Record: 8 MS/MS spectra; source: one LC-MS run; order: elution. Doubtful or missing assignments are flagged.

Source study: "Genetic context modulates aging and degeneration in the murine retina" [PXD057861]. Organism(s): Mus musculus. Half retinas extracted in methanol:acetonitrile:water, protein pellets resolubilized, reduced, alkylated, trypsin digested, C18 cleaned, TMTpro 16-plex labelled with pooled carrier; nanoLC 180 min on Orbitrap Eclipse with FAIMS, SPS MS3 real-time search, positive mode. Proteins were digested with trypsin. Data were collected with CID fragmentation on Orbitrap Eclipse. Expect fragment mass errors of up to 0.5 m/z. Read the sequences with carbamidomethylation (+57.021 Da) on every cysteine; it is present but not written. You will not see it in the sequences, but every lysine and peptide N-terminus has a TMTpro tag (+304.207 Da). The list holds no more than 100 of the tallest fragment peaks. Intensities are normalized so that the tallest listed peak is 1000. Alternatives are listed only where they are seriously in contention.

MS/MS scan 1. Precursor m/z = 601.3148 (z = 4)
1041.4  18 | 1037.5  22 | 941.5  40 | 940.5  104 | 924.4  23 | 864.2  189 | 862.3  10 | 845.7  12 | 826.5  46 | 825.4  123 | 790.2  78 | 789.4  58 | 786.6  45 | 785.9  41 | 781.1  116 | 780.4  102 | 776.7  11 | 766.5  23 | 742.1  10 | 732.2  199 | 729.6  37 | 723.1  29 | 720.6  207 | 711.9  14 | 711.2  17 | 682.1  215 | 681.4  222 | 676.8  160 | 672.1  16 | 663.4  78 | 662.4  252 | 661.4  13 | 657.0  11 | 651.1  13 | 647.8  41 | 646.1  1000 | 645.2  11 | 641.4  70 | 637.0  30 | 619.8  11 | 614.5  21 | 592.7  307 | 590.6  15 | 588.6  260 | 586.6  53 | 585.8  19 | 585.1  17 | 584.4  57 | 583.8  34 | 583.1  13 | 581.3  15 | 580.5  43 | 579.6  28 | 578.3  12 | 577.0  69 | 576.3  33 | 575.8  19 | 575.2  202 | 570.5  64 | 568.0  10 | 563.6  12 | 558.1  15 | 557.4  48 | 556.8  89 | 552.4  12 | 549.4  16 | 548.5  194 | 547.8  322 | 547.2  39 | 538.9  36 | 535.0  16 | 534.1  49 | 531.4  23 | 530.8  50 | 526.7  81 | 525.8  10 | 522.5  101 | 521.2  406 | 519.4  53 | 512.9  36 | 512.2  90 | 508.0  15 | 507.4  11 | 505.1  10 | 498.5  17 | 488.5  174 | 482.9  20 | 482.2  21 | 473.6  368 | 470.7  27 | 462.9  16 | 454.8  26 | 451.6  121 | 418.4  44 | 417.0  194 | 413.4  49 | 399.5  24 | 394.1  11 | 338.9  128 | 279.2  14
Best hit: IEDYDTADDDLRPQK
How sure: confident, 99%
Mods: only the fixed ones; Precursor error: +1.8 ppm; Bonds covered: 11 of 14; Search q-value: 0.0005
Peak assignments: {"338.9": "y3²⁺", "417.0": "y4²⁺", "418.4": "b1", "451.6": "y1", "473.6": "y5²⁺", "488.5": "y10³⁺", "519.4": "a2", "526.7": "y11³⁺", "547.8": "b7-H2O²⁺", "556.8": "b7²⁺", "588.6": "y7²⁺", "614.5": "b8²⁺", "646.1": "y8²⁺", "662.4": "b3", "663.4": "b3+i", "676.8": "y3", "681.4": "y9²⁺", "720.6": "b10-H2O²⁺", "729.6": "b10²⁺", "732.2": "y10²⁺", "825.4": "b4", "826.5": "b4+i", "864.2": "b12²⁺", "940.5": "b5", "941.5": "b5+i"}

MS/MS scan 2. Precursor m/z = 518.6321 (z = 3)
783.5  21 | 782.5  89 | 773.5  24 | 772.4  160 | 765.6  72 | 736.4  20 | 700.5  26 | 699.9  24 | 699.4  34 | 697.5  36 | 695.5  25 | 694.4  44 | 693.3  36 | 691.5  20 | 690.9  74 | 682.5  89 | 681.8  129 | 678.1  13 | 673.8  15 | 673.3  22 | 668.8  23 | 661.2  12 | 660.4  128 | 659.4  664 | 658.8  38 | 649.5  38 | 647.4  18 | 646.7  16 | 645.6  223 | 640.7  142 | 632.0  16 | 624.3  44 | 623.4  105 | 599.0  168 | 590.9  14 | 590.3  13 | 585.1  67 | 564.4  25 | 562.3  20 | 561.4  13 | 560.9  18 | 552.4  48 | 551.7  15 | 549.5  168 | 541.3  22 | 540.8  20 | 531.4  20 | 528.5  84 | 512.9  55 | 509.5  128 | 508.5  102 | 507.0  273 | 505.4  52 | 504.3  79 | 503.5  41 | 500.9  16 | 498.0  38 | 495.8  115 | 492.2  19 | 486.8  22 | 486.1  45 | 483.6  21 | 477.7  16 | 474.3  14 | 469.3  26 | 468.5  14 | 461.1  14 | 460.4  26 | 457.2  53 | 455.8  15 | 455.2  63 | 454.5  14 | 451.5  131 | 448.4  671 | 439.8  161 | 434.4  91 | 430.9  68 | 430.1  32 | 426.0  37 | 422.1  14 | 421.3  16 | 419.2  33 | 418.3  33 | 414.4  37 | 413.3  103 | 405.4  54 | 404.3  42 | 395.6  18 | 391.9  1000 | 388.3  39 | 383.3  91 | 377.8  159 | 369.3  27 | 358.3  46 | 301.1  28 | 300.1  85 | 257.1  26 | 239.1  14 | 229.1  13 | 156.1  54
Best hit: ILNHIMAVTTH
How sure: confident, 99%
Mods: only the fixed ones; Precursor error: +1.6 ppm; Bonds covered: 10 of 10; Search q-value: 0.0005
Peak assignments: {"156.1": "y1", "257.1": "y2", "358.3": "y3", "377.8": "y7-H2O²⁺", "391.9": "b4²⁺", "418.3": "b1", "448.4": "b5²⁺", "457.2": "y4", "528.5": "y5", "531.4": "b2", "549.5": "b7²⁺", "599.0": "b8²⁺", "645.6": "b3", "646.7": "b3+i", "659.4": "y6", "660.4": "y6+i", "772.4": "y7", "773.5": "y7+i", "782.5": "b4", "783.5": "b4+i"}

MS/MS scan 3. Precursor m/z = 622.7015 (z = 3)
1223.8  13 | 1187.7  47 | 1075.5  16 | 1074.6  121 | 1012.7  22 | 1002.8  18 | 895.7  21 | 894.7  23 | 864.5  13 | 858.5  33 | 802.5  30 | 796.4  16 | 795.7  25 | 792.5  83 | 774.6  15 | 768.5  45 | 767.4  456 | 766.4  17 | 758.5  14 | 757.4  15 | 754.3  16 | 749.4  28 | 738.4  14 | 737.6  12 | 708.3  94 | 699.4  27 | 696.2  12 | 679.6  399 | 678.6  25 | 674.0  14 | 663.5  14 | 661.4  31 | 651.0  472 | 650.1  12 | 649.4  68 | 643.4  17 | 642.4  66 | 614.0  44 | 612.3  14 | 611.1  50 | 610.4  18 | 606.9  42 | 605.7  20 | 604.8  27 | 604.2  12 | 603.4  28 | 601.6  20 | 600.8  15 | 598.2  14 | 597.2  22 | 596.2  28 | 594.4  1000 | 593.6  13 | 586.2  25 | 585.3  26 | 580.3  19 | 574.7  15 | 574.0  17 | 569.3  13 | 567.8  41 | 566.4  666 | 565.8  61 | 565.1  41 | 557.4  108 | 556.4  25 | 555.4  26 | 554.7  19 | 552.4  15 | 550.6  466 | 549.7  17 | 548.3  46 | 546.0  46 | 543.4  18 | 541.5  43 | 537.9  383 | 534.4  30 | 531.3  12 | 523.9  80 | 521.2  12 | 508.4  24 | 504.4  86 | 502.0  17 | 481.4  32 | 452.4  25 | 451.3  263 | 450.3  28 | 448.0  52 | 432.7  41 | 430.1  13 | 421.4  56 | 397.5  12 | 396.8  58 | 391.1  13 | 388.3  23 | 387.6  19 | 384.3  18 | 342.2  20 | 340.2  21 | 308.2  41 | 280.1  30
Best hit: FDEAPPILLDK
How sure: confident, 99%
Mods: only the fixed ones; Precursor error: +1.7 ppm; Bonds covered: 7 of 10; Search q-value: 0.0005
Peak assignments: {"396.8": "y4²⁺", "432.7": "b5²⁺", "451.3": "y1", "481.4": "b6²⁺", "537.9": "b7²⁺", "548.3": "y2-H2O", "550.6": "y7²⁺", "566.4": "y2", "594.4": "b8²⁺", "679.6": "y3", "708.3": "b10²⁺ or y10²⁺", "749.4": "b4-H2O", "767.4": "b4", "768.5": "b4+i", "792.5": "y4", "1074.6": "b7", "1075.5": "b7+i", "1187.7": "b8"}

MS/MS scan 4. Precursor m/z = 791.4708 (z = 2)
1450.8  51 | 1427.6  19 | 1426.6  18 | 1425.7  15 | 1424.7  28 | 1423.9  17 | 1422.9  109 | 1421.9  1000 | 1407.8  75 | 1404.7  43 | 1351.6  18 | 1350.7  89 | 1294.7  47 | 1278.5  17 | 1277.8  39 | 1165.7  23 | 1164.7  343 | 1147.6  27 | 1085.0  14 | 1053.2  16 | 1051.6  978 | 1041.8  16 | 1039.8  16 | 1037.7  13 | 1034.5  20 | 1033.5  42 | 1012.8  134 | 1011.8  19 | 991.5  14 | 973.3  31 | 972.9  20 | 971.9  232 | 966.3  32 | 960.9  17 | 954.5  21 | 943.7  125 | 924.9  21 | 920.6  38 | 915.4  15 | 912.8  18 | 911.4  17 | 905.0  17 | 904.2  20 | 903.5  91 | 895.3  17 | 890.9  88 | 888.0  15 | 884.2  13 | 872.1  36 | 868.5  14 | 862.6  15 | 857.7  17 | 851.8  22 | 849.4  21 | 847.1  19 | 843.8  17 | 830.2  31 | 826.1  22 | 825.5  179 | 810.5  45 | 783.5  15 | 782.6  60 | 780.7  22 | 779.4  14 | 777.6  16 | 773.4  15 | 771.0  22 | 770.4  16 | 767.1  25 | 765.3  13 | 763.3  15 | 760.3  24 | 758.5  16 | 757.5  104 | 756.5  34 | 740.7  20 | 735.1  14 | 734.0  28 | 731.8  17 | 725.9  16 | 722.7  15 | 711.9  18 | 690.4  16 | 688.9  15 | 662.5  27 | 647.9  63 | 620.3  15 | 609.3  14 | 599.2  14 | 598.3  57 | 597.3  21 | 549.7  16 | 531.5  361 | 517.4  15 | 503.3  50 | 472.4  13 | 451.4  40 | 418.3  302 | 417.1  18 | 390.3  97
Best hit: LIPEYLNFIR
How sure: confident, 99%
Mods: only the fixed ones; Precursor error: +1.2 ppm; Bonds covered: 7 of 9; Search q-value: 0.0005
Peak assignments: {"390.3": "a1", "418.3": "b1", "531.5": "b2", "662.5": "y5", "757.5": "b4", "758.5": "b4+i", "782.6": "precursor-H2O²⁺", "825.5": "y6", "920.6": "b5", "954.5": "y7", "1051.6": "y8", "1164.7": "y9", "1165.7": "y9+i", "1277.8": "b8-NH3", "1294.7": "b8", "1407.8": "b9"}

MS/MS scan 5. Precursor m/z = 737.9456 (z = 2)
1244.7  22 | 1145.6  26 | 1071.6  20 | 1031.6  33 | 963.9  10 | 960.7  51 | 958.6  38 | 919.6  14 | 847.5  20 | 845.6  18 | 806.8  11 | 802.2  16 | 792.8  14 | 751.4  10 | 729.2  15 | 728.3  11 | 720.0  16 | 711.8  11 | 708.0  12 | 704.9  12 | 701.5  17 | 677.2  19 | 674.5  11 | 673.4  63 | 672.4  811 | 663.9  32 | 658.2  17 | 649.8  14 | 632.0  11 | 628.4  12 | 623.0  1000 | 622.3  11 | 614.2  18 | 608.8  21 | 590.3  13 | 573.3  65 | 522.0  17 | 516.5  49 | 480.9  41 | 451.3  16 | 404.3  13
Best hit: VSVEQIANVVL
How sure: probable, 90%
Mods: only the fixed ones; Precursor error: +2.7 ppm; Bonds covered: 4 of 10; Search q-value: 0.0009
Peak assignments: {"960.7": "b6", "1031.6": "b7", "1145.6": "b8", "1244.7": "b9"}

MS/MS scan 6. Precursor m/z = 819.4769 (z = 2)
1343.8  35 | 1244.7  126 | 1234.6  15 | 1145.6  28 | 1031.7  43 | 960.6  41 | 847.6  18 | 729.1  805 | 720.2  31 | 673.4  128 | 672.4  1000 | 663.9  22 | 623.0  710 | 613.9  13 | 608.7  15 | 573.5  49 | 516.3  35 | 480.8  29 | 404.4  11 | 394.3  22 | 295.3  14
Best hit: VSVEQIANVVLY
How sure: probable, 90%
Mods: only the fixed ones; Precursor error: +1.9 ppm; Bonds covered: 7 of 11; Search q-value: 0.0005
Peak assignments: {"295.3": "y2", "394.3": "y3", "404.4": "b1", "573.5": "b3-NH3", "847.6": "b5", "960.6": "b6", "1031.7": "b7", "1145.6": "b8", "1244.7": "b9", "1343.8": "b10"}

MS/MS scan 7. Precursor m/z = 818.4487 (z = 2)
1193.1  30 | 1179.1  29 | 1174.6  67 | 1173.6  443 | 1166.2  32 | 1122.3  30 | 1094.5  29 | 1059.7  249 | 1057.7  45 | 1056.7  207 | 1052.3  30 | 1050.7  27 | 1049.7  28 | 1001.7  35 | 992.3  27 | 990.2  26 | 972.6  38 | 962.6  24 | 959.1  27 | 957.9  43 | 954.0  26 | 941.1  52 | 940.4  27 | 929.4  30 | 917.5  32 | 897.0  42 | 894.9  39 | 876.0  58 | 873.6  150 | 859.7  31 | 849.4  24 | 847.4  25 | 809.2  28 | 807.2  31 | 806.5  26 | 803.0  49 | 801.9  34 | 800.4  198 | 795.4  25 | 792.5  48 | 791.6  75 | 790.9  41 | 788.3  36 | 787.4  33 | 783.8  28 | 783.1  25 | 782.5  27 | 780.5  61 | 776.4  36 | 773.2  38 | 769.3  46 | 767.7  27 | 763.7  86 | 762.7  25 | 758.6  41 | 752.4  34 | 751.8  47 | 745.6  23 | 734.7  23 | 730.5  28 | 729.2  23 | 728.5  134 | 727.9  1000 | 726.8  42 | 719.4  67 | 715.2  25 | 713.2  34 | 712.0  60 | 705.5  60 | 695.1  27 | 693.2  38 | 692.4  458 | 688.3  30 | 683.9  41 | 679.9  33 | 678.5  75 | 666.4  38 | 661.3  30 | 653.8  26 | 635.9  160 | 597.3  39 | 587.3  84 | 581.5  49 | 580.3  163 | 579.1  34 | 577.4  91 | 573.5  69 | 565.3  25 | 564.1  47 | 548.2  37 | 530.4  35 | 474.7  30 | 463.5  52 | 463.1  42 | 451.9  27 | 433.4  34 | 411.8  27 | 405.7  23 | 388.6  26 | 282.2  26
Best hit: GAFPPVWNPLAY
How sure: confident, 99%
Mods: only the fixed ones; Precursor error: +2.9 ppm; Bonds covered: 5 of 11; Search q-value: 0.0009
Peak assignments: {"433.4": "b2", "577.4": "y5", "580.3": "b3", "763.7": "y6", "873.6": "b6", "1056.7": "y9", "1057.7": "y9+i", "1059.7": "b7", "1173.6": "b8", "1174.6": "b8+i"}

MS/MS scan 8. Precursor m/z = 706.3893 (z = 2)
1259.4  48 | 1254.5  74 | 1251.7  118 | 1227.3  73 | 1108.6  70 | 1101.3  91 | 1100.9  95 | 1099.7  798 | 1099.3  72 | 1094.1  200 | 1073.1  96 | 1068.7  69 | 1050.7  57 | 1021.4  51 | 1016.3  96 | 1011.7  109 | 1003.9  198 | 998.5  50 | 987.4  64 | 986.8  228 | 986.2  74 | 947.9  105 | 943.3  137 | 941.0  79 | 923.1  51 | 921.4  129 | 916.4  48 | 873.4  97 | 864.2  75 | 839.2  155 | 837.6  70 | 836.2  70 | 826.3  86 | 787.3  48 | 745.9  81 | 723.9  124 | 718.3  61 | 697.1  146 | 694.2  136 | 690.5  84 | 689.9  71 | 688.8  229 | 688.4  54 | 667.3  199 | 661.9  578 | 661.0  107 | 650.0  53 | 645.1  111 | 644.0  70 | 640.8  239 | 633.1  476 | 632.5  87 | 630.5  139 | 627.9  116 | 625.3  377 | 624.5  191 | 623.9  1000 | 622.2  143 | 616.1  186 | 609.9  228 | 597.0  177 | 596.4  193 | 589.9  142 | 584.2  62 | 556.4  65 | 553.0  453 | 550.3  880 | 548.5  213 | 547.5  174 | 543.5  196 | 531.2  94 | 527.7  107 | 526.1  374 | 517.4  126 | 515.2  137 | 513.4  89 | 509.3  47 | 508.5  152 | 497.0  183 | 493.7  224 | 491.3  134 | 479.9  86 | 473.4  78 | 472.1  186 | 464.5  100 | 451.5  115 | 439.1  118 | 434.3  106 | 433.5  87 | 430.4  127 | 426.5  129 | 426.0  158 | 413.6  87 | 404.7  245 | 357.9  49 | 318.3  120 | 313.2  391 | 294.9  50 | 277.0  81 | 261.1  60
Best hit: WGPNNIIFF
How sure: likely, 65%
Alternative assignments: other, unlikely, 35%
Peak assignments: {"313.2": "y2", "426.5": "y3", "491.3": "b1", "548.5": "b2", "873.4": "b5", "921.4": "y8", "1099.7": "b7", "1100.9": "b7+i"}